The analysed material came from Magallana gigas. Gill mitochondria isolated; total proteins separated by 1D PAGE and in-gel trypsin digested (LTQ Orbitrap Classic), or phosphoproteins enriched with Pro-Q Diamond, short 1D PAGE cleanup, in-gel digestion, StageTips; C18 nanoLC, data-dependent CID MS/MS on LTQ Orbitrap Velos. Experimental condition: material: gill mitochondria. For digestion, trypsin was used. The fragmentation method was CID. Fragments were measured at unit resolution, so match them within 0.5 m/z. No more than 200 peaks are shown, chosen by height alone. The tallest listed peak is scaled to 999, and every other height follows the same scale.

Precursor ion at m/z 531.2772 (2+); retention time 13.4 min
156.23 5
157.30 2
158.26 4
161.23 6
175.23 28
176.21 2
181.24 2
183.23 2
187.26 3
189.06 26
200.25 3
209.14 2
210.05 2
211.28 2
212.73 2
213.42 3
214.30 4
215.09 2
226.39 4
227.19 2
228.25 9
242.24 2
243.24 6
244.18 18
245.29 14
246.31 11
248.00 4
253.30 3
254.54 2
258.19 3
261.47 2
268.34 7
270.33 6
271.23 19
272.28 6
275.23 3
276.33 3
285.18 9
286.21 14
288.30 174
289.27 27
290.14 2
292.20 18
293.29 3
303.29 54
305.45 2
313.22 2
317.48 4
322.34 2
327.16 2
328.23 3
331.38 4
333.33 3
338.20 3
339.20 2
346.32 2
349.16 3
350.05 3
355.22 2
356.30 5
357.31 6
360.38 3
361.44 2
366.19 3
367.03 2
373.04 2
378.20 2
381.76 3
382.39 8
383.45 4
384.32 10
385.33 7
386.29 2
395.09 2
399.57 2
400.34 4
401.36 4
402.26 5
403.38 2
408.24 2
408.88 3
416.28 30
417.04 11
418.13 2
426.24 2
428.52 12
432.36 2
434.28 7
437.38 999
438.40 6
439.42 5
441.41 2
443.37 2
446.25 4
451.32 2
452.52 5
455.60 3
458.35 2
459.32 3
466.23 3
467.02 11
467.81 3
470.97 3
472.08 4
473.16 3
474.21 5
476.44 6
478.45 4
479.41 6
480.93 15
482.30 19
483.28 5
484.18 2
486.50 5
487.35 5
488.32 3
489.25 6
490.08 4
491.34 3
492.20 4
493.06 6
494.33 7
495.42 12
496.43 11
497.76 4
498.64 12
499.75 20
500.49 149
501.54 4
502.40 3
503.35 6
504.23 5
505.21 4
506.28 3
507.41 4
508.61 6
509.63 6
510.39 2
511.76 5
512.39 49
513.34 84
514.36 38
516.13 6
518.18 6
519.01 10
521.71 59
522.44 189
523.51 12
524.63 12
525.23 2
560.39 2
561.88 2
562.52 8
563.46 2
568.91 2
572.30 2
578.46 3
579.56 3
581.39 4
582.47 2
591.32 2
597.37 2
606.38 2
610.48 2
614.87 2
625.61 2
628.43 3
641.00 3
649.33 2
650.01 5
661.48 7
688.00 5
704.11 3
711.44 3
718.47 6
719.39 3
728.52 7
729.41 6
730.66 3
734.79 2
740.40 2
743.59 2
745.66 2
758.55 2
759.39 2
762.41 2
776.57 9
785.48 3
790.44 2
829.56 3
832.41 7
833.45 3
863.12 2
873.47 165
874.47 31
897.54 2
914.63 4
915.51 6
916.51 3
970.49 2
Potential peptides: {"TSPDVQTSVK": "98%"}
Molecular formula: C44H76N12O18
Mass error: -0.2 ppm
Explained intensity: 54%
Bond coverage: 2 of 9
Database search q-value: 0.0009
From protein: SCO-spondin (CGI_10022621, K1RAN3)
Ion assignments:
| m/z | ion |
|---|---|
| 437.38 | y8 2+ |
| 522.44 | parent-H2O 2+ |
| 873.47 | y8 |
| 500.49 | b5 |
| 874.47 | y8 isotope |
| 416.28 | y4-H2O |
| 189.06 | b2 |
| 501.54 | b5 isotope |